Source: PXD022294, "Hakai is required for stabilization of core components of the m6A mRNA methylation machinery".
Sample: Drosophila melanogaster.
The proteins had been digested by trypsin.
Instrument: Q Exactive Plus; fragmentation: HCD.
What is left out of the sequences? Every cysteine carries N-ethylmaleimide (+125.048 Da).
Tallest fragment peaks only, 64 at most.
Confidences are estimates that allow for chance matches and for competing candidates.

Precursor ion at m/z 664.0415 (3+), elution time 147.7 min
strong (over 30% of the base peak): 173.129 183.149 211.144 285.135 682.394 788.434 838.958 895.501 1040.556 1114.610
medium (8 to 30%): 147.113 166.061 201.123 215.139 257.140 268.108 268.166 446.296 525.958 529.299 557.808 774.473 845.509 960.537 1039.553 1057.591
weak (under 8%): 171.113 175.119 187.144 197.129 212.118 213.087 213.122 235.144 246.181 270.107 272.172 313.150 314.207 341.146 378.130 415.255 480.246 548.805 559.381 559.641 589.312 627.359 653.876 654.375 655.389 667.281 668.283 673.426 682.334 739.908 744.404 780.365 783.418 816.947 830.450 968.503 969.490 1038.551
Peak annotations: 173.13 -> a2; 175.12 -> y1; 201.12 -> b2; 272.17 -> y2; 314.21 -> b3; 415.26 -> b4; 559.64 -> y15 3+; 655.39 -> y6; 682.39 -> y12 2+; 739.91 -> y13 2+; 788.43 -> y14 2+; 830.45 -> y15-NH3 2+; 838.96 -> y15 2+; 895.50 -> y16 2+
First choice: TVITPDPNLRIDQVGVPR - 90%
Calculated mass: 1989.1007 Da
Mass error: +1.0 ppm
Explained intensity: 34%
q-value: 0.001
Stretches of unproven order: T1-V2, P7-D12, Q13-V16